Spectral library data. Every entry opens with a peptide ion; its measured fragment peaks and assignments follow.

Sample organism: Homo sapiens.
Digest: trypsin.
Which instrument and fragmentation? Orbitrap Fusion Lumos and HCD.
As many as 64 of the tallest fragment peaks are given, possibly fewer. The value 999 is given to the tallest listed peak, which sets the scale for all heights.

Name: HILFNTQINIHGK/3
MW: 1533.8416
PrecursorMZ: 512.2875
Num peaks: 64
120.081 281 Imm-F
126.090 80
129.102 343 y1-18
136.075 262
147.112 106 y1
159.112 88
167.084 186
175.119 230
187.143 72
197.128 85
199.180 91
202.106 166
204.133 110 y2
215.137 108
223.154 147 a2
233.165 98
238.117 88
251.150 176 b2
255.144 98
261.155 76
272.170 202
291.095 159
313.176 90 b5^2
334.197 80
340.695 77
341.192 216 y3
354.693 111 b6-18^2
363.207 82
363.703 76 b6^2
364.233 122 b3
367.175 158
384.735 156
400.229 163
430.223 150
445.609 192
445.944 215
454.278 75 y4
471.267 452
485.203 93
495.280 77
500.938 108
506.274 128 prec-18^3
506.608 142 prec-17^3
568.319 230 y5
569.313 87
572.313 999
582.296 67
593.285 168
602.324 110
625.342 167 b5
626.364 85
664.320 198
667.388 154
681.405 349 y6
685.397 747
726.399 74 b6
733.341 519
751.355 521
784.449 107
822.420 246
850.423 655
854.449 90 b7
950.504 455 b8-17
963.501 94
Probability correct: 99%

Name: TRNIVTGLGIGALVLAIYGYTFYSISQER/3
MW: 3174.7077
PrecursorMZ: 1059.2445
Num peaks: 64
136.076 60 Imm-Y
167.085 999
175.118 77 y1
250.177 38
304.162 45 y2
432.219 49 y3
519.249 194 y4
527.804 49
541.821 82 b11^2
568.828 36 b12-17^2
569.332 55
577.339 269 b12^2
584.350 102 b5
619.884 62
626.874 46
632.335 84 y5
633.878 210 b13^2
669.406 89
674.407 43 b14-18^2
674.894 38 b14-17^2
683.415 206 b14^2
685.405 40 b6
690.927 38
718.930 57
719.357 174 y6
720.372 83
725.945 46
731.448 40 b15-17^2
739.955 101 b15^2
766.963 66 b16-17^2
775.477 103 b16^2
832.013 40 b17^2
855.512 48 b8
882.425 261 y7
912.522 64 b9
1025.616 60 b10
1029.493 204 y8
1031.487 47
1130.541 233 y9
1153.667 166 b12
1266.748 141 b13
1267.768 106
1293.611 285 y10
1350.628 759 y11
1365.834 127 b14
1366.808 118
1405.732 79
1406.208 72
1478.883 79 b15
1479.921 56
1496.738 39
1498.813 38
1507.321 67
1513.694 506 y12
1515.681 187
1549.929 71 b16
1550.939 110 b16 13C
1626.765 148 y13
1627.791 175
1663.016 76 b17
1664.028 99 b17 13C
1697.822 127 y14
1698.800 88
1810.893 66 y15
Probability correct: 99%